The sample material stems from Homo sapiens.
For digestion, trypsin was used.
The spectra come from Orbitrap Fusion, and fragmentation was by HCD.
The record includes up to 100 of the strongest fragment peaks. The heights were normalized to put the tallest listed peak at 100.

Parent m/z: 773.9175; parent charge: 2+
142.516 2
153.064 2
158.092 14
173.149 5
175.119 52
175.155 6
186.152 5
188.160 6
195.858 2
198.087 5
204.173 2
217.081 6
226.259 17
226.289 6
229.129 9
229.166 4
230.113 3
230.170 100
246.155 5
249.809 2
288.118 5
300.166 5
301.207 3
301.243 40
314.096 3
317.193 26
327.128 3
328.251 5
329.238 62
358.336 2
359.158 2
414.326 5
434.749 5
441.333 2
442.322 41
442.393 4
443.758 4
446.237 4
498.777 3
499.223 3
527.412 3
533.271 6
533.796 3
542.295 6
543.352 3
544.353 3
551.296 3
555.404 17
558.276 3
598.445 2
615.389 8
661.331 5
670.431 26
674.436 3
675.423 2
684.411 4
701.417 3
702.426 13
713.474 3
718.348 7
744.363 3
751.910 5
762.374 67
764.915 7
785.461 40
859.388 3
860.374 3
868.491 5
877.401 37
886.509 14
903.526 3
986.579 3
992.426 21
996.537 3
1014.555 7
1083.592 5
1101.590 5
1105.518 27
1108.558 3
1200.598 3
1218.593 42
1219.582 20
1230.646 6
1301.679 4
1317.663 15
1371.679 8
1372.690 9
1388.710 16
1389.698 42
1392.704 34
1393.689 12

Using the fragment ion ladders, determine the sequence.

The precursor appears at m/z 773.9175 with charge 2+; its neutral mass is 1545.820 Da.

The y series goes from the C-terminus, and its starting value is water plus a proton (19.018):
y1 175.119: +156.101 = R
y2 246.155: +71.036 = A
y3 317.193: +71.038 = A
y4 446.237: +129.044 = E
y5 533.271: +87.034 = S
y6 661.331: +128.060 = Q
y7 762.374: +101.043 = T
y8 877.401: +115.027 = D
y9 992.426: +115.025 = D
y10 1105.518: +113.092 = L/I
y11 1218.593: +113.075 = L/I
Spacing between the final y ion and MH+: 328.23 = V with the terminal +229.16

From the N-terminus, the b series, with one proton (1.007) as its origin:
b1 329.238: +328.231 = V with the terminal +229.16
b2 442.322: +113.084 = L/I
b3 555.404: +113.082 = L/I
b4 670.431: +115.027 = D
b5 785.461: +115.030 = D
b6 886.509: +101.048 = T
b7 1014.555: +128.046 = Q
b8 1101.590: +87.035 = S
b9 1230.646: +129.056 = E
b10 1301.679: +71.033 = A
Last b ion to MH+ minus water: 227.14 = maybe A + R, or L/I + N, or Q + V; order not shown

Assigned peptide (+229.16)-VLLDDTQSEAAR, theoretical mass 1545.820 Da. Note that the steps do not separate L from I.

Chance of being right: 99%
Fragment ions:
y1 175.119
y2 246.155
y3 317.193
y4 446.237
y5 533.271
y6 661.331
y7 762.374
y8 877.401
y9 992.426
y10 1105.518
y11 1218.593
b1 329.238
b2 442.322
b3 555.404
b4 670.431
b5 785.461
b6 886.509
b7 1014.555
b8 1101.590
b9 1230.646
b10 1301.679
y1-NH3 158.092
y2-NH3 229.129
y3-NH3 300.166
y7-H2O 744.363
y8-H2O 859.388
y8-NH3 860.374
y11-H2O 1200.598
b6-H2O 868.491
b8-H2O 1083.592
a1 301.243
a2 414.326
a3 527.412
precursor-H2O²⁺ 764.915
internal DT 217.081
internal TQ 230.113
internal SEA 288.118
internal SEAA 359.158
tag ion 230.170